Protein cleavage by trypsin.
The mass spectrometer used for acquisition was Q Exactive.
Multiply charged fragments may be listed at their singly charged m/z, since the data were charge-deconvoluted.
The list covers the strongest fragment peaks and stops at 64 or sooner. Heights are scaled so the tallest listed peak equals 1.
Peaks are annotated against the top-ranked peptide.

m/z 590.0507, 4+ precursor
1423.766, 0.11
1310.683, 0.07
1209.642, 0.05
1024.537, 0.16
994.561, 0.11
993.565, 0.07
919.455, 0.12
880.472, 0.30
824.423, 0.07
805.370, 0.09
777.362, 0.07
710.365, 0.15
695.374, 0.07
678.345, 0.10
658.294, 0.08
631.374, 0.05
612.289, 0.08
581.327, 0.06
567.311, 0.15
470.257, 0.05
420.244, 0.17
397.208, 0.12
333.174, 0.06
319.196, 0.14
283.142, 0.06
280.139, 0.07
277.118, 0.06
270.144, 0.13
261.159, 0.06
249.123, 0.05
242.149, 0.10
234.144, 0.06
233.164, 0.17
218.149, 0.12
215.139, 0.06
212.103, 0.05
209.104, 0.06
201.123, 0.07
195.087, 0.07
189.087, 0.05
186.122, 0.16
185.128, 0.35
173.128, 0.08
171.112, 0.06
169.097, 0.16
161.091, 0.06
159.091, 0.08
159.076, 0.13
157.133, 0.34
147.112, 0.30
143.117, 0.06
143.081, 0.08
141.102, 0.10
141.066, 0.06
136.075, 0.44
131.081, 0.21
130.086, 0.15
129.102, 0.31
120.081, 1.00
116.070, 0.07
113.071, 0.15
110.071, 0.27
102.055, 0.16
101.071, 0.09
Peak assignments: 147.112 -> y1 | 218.149 -> y2 | 319.196 -> y3 | 420.244 -> y4 | 567.311 -> y5 | 695.374 -> y6 | 824.423 -> y7 | 1024.537 -> y9 | 1209.642 -> y10 | 1310.683 -> y11 | 1423.766 -> y12 | 159.076 -> b2 | 658.294 -> b7 | 805.370 -> b8 | 129.102 -> y1-H2O | 130.086 -> y1-NH3 | 201.123 -> y2-NH3 | 678.345 -> y6-NH3 | 141.066 -> b2-H2O | 212.103 -> b3-H2O | 283.142 -> b4-H2O | 131.081 -> a2 | 777.362 -> a8 | 143.081 -> int(AA) | 195.087 -> int(HG) | 209.104 -> int(AH) | 215.139 -> int(LT) | 249.123 -> int(FT) | 277.118 -> int(FE) | 280.139 -> int(AAH) | 101.071 -> immonium Q | 102.055 -> immonium E | 110.071 -> immonium H | 120.081 -> immonium F | 136.075 -> immonium Y
Proposed peptides:
1. GTAAHGYFELTK[Carbamidomethyl]SLEQFTTAK [90%]
Backbone bonds with an ion: 14 of 20 | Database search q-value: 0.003 | Residues the ladder does not order: G1-T2, A3-Y7, S13-L14